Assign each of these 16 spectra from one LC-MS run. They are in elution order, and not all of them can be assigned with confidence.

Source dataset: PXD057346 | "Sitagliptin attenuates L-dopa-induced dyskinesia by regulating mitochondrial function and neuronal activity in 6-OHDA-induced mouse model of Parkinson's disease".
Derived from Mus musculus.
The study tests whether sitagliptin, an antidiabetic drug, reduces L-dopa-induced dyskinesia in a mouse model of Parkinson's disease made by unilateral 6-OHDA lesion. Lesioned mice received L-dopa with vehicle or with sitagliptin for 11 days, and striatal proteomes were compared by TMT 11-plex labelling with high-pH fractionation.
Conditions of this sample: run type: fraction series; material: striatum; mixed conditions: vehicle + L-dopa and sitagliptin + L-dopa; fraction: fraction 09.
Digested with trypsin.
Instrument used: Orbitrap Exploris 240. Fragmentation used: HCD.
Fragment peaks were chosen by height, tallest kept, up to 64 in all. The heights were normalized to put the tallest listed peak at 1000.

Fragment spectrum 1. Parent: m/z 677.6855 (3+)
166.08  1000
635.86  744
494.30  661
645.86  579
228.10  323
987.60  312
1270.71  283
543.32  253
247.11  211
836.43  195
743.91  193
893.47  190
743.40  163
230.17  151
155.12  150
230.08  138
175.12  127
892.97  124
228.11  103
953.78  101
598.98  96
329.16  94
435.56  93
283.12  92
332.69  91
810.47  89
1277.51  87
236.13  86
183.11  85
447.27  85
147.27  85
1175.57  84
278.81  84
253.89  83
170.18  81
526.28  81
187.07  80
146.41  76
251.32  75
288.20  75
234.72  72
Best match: not identified

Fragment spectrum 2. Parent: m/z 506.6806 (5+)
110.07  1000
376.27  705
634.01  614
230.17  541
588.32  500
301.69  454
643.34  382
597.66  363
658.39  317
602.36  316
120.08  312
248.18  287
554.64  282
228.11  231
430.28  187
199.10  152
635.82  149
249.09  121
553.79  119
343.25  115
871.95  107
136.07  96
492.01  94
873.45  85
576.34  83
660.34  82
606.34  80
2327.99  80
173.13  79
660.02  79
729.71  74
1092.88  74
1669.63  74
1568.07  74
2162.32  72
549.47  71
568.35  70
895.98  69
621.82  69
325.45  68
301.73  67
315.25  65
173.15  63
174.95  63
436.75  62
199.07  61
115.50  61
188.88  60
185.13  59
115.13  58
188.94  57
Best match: [+229.1629]-ISLDFNNK[+229.1629]RDEHPEK[+229.1629]
Estimated confidence: medium
What each peak is: y1 +K[+229.1629] at 376.27, y3 +PE at 602.36, y3^2+ at 301.69, y14^3+ at 729.71, b1 +[+229.1629]-I at 343.25, b2 +S at 430.28, b4 +LD at 658.39, b10^3+ at 554.64, b11^2+ +E at 895.98, b11^3+ at 597.66, b12^3+ +H at 643.34, a1 at 315.25, immonium H at 110.07, immonium F at 120.08, cleaved tag at 230.17

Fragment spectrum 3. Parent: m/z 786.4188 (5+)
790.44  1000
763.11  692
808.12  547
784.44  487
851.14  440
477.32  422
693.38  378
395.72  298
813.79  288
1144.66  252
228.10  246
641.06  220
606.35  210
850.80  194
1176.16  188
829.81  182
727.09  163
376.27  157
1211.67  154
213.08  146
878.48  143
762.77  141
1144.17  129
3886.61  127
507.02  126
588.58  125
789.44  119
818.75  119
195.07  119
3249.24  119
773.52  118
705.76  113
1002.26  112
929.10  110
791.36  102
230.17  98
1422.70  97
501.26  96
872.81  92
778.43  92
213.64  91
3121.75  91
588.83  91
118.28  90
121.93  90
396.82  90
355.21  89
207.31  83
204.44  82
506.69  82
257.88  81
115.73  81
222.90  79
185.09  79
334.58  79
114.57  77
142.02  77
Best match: [+229.1629]-K[+229.1629]K[+229.1629]K[+229.1629]PFM[+15.9949]LDEEGDAQTEETQPSETK[+229.1629]
Estimated confidence: fairly high
Intensity explained: 49% | Backbone bonds with an ion: 11 of 23 | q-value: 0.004
What each peak is: y1 +K[+229.1629] at 376.27, y2 +T at 477.32, y3 +E at 606.35, y4 +S at 693.38, y5 +P at 790.44, y5^2+ at 395.72, b5^2+ at 773.52, b8^3+ +M[+15.9949]LD at 641.06, b10^3+ +EE at 727.09, b12^2+ +GD at 1176.16, b12^3+ at 784.44, b13^2+ +A at 1211.67, b13^3+ at 808.12, b14^3+ +Q at 850.80, cleaved tag at 230.17, b14^3+ isotope at 851.14

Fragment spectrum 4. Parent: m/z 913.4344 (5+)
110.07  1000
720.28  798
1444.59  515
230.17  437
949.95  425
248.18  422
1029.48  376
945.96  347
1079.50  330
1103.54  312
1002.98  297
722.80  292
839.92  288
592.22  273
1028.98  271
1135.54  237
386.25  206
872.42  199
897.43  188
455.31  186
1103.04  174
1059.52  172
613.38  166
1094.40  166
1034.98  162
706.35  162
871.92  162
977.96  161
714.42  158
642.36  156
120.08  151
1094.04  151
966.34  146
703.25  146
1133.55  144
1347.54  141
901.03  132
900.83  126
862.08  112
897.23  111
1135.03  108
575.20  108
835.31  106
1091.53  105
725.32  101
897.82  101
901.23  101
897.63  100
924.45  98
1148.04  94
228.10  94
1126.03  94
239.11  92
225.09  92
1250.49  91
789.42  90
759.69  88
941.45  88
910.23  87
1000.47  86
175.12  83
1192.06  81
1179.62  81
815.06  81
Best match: unidentified

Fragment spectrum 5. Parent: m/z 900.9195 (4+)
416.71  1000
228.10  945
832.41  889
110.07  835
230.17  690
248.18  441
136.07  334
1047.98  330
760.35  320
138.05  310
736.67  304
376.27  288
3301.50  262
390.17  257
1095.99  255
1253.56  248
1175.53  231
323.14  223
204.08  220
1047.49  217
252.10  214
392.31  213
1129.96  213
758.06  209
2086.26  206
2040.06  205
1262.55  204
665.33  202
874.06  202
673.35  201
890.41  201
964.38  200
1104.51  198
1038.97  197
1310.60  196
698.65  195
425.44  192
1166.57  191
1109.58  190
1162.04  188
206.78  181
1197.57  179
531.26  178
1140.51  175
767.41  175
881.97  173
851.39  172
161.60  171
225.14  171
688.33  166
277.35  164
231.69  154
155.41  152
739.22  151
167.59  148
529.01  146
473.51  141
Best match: unassigned

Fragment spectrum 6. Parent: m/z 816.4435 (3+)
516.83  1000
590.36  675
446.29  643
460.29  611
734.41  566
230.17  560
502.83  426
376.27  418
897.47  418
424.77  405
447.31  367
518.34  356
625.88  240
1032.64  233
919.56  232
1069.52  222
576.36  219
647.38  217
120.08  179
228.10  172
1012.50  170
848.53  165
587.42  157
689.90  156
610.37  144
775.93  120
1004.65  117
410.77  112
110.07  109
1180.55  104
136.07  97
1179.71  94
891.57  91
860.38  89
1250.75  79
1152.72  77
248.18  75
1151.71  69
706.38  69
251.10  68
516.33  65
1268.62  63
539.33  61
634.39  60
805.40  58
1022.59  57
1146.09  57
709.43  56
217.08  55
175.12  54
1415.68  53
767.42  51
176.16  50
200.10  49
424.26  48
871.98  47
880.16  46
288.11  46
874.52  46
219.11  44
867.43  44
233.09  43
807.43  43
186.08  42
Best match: unknown

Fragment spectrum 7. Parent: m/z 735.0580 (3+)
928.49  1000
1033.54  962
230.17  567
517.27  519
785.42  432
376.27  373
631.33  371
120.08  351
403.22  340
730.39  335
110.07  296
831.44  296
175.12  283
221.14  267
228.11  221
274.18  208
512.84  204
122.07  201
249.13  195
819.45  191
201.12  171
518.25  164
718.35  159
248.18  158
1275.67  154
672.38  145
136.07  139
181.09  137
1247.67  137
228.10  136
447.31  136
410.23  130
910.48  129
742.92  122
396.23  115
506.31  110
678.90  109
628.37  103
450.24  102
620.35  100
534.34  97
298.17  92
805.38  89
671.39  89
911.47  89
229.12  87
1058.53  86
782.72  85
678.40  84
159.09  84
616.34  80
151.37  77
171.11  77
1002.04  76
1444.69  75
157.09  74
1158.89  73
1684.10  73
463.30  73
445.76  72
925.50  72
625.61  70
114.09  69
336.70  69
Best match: no peptide assigned

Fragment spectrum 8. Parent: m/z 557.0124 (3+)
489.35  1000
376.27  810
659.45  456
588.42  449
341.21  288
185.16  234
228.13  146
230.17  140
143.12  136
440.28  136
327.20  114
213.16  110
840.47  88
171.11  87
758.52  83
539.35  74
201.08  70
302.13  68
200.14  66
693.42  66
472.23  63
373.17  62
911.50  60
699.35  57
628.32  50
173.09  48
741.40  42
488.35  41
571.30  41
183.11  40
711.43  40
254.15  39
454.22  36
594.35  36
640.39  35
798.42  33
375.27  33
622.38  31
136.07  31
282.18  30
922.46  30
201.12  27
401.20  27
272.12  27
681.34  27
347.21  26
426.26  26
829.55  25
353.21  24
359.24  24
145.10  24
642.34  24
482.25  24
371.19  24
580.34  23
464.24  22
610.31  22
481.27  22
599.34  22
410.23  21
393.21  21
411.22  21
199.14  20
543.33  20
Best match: no confident match

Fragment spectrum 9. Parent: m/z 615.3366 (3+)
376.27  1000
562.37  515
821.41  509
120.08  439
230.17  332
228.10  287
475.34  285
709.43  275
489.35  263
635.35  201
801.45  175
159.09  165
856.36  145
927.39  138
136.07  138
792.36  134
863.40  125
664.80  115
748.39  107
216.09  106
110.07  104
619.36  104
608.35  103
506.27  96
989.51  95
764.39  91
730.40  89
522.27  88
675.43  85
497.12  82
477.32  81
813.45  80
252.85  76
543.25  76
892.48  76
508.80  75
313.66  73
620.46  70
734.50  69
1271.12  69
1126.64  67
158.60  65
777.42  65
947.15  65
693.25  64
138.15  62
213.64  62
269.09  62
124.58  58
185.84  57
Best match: unknown

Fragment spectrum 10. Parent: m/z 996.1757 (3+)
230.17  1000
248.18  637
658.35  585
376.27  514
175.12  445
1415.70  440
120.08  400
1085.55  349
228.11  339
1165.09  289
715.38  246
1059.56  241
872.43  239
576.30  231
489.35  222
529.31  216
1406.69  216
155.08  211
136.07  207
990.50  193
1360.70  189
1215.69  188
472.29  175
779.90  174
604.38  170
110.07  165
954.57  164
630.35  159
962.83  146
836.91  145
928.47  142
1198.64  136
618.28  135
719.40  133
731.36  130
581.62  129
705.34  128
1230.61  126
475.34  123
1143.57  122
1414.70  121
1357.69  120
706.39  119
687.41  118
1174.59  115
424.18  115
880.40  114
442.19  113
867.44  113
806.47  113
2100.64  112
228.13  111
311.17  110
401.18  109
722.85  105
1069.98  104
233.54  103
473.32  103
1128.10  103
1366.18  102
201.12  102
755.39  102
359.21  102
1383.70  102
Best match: no confident match

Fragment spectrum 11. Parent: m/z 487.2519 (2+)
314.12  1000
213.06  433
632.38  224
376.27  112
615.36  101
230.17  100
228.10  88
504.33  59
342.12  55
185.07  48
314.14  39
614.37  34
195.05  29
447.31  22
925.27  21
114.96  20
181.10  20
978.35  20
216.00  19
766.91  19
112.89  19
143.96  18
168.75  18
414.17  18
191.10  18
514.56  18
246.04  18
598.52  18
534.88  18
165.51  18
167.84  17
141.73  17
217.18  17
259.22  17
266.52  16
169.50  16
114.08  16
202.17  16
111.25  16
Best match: no reliable match

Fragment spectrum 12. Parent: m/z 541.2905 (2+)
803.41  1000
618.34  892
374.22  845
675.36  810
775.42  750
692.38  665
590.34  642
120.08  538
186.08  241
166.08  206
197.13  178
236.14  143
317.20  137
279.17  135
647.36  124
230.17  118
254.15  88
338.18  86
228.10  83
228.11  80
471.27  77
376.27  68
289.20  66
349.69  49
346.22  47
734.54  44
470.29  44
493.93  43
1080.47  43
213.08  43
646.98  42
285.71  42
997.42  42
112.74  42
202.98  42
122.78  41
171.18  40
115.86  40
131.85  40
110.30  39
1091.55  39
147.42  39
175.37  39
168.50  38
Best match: unassigned

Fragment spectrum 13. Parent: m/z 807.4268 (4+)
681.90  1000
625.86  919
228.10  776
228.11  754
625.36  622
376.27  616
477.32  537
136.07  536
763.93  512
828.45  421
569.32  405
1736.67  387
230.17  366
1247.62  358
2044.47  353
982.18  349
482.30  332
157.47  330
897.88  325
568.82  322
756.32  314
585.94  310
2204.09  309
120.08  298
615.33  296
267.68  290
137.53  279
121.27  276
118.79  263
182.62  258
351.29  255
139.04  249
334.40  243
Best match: no reliable match

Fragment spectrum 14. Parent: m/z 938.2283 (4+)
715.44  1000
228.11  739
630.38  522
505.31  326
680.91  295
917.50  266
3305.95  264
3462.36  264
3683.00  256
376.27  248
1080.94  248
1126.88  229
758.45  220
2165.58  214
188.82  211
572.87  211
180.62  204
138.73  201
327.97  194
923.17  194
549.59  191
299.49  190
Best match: no peptide assigned

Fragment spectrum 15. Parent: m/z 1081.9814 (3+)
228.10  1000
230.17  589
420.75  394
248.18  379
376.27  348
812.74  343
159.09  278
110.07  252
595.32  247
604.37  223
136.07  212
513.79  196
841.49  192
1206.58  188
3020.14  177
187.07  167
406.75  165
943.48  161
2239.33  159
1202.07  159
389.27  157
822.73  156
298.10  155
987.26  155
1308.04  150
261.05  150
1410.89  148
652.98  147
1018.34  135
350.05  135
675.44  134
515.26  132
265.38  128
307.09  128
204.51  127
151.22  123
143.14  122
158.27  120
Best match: unknown

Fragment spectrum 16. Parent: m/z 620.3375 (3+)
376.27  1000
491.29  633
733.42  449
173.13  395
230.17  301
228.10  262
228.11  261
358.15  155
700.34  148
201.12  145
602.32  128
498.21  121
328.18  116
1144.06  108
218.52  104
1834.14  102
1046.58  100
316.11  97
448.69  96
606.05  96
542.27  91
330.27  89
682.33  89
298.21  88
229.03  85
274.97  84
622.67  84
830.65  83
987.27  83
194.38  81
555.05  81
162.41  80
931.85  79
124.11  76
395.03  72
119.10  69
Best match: no peptide assigned